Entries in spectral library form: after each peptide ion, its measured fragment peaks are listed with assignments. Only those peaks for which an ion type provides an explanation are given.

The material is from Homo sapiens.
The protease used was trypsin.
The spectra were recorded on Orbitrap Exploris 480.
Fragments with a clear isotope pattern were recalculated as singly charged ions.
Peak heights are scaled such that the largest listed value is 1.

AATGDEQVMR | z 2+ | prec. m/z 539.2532
115.09:0.401 = a2
143.08:0.386 = b2
175.12:0.291 = y1
244.13:0.087 = b3
274.10:0.104 = internal TGD
306.16:0.193 = y2
405.23:0.155 = y3
494.73:0.186 = y9-H2O 2+
495.22:0.093 = y9-NH3 2+
533.29:0.210 = y4
662.33:0.431 = y5
777.36:0.453 = y6
834.38:1.000 = y7
917.41:0.230 = y8-H2O
935.42:0.724 = y8
Conf.: confident

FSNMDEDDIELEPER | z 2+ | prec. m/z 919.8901
120.08:0.353 = Imm-F
175.12:0.233 = y1
349.15:0.285 = b3
401.21:0.906 = y3
530.25:0.312 = y4
643.34:0.229 = y5
772.39:0.397 = y6
885.46:0.223 = y7
1000.48:0.180 = y8
1115.52:0.574 = y9
1244.55:0.303 = y10
1342.55:0.142 = y11-NH3
1359.59:1.000 = y11
1490.62:0.317 = y12
Conf.: confident

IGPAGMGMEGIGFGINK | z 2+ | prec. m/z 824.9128
120.08:0.238 = Imm-F
129.10:0.259 = y1-H2O
226.12:0.365 = internal GPA
261.16:0.577 = y2
268.16:0.296 = b3
283.14:0.162 = internal GPAG
311.21:0.364 = a4
339.20:0.175 = b4
368.23:0.137 = a5
396.23:0.130 = b5
414.18:0.191 = internal PAGMG
431.26:0.364 = y4
527.26:0.332 = b6
578.33:0.105 = y5
635.35:0.800 = y6
805.46:0.344 = y8
816.41:0.515 = prec-NH3 2+
844.37:0.299 = b9
934.50:0.875 = y9
1065.55:0.221 = y10
1253.60:0.557 = y12
1310.62:1.000 = y13
Conf.: confident